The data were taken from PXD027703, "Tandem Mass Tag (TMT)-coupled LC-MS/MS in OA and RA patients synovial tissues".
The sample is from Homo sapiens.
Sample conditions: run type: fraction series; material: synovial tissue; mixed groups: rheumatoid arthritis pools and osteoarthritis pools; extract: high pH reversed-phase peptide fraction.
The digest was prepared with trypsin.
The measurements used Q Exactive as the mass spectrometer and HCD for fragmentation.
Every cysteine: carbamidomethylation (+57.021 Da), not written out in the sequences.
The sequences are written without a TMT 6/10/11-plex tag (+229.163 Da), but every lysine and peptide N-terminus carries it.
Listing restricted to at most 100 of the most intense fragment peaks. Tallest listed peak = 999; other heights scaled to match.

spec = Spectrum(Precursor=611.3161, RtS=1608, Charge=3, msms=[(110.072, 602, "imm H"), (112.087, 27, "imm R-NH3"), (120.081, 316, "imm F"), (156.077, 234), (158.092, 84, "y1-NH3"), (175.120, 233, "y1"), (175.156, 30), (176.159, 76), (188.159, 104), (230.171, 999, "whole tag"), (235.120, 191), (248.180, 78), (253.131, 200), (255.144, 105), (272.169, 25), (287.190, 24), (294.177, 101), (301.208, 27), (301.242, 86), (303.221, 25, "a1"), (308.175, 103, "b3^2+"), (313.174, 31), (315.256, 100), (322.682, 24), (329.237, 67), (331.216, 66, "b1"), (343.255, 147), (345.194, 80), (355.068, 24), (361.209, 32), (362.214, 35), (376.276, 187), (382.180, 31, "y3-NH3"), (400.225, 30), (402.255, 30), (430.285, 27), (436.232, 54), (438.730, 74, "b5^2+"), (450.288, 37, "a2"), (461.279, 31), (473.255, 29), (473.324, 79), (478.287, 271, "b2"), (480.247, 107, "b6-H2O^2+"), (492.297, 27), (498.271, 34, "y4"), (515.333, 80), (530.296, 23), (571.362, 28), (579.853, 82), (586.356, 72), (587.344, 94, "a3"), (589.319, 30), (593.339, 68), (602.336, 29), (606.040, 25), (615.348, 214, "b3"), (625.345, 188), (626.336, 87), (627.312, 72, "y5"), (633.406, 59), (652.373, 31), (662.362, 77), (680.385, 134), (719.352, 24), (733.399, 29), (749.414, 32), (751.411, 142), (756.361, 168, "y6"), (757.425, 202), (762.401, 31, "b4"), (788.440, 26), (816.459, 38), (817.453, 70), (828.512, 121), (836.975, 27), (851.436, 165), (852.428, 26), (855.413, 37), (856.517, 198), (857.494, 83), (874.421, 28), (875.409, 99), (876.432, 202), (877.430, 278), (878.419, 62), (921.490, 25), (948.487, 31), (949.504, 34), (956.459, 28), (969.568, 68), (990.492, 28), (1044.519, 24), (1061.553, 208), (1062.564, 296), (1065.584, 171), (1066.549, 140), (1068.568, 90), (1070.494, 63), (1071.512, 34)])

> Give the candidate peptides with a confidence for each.
TFHFNTVEEVHSR (prob. 0.99)

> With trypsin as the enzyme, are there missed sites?
It has none.

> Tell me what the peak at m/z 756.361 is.
m/z 756.361 is y6: the last 6 residues (EEVHSR), charge 1+.

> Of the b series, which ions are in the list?
b1, b2, b3, b4 and b5.

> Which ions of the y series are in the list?
y1, y4, y5 and y6.